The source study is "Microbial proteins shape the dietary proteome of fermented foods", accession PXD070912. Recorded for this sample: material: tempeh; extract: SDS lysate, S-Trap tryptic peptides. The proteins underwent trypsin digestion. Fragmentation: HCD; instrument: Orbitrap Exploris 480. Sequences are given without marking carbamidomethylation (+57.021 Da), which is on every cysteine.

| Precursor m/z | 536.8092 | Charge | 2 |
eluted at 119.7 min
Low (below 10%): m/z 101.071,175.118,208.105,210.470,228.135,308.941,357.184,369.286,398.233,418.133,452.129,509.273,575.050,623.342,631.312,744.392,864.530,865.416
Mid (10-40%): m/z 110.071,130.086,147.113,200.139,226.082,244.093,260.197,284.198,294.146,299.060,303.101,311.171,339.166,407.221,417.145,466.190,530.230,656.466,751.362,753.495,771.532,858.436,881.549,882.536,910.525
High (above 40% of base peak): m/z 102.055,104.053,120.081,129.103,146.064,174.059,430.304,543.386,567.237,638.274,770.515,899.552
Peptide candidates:
* (+42.01)-MENILGLIK [very high, 99%]
Modifications: acetylation on the N-terminus
Theoretical neutral mass: 1071.5998 Da
Share of listed intensity explained: 67%
Bond coverage: 7 of 8
Measured neutral mass: 1071.604 Da
Order not fixed by the main ion series: G6-L7
Peak identities:
  147.113 y1 +K
  260.197 y2 +I
  430.304 y4 +GL
  543.386 y5 +L
  656.466 y6 +I
  770.515 y7 +N
  899.552 y8 +E
  174.059 b1 +(+42.01)-M
  303.101 b2 +E
  417.145 b3 +N
  530.230 b4 +I
  129.103 y1-H2O
  130.086 y1-NH3
  753.495 y7-NH3
  881.549 y8-H2O
  882.536 y8-NH3
  146.064 a1
  200.139 int. NI-CO
  226.082 int. EN-H2O
  228.135 int. NI
  244.093 int. EN
  284.198 int. ILG
  102.055 immonium E
  104.053 immonium M